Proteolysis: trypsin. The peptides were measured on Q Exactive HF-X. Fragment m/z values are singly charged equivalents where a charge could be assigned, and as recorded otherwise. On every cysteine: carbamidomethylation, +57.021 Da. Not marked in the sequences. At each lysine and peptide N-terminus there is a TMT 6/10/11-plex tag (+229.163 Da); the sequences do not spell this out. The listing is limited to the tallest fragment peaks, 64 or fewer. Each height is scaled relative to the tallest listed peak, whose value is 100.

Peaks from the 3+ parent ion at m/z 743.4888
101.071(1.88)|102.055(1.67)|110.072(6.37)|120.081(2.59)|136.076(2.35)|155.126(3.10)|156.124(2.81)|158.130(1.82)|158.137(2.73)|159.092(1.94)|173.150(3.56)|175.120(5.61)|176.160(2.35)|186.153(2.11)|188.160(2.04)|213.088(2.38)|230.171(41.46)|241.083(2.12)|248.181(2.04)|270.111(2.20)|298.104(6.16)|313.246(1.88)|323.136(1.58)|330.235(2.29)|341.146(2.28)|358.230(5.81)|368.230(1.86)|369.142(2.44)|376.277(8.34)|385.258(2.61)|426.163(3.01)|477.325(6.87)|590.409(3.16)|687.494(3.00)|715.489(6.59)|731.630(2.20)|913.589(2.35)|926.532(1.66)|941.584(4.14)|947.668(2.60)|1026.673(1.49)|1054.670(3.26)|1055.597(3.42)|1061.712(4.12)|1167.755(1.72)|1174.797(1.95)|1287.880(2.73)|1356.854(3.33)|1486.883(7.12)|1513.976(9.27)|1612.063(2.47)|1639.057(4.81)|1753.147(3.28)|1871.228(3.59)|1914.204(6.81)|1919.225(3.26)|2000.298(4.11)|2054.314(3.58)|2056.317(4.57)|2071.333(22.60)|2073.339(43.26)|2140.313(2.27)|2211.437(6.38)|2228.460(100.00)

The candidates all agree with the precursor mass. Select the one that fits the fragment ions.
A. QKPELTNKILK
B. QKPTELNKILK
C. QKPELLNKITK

The answer is C.

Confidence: 99%
Peaks accounted for: [(376.28, "y1 +K"), (477.33, "y2 +T"), (590.41, "y3 +I"), (947.67, "y4 +K"), (1061.71, "y5 +N"), (1174.80, "y6 +L"), (1287.88, "y7 +L"), (1513.98, "y9 +PE"), (1871.23, "y10 +K"), (358.23, "b1 +Q"), (715.49, "b2 +K"), (941.58, "b4 +PE"), (1054.67, "b5 +L"), (1167.76, "b6 +L"), (1639.06, "b8 +NK"), (330.24, "a1"), (687.49, "a2"), (913.59, "a4"), (1026.67, "a5"), (2228.46, "precursor"), (101.07, "imm(Q)"), (102.06, "imm(E)"), (230.17, "intact tag")]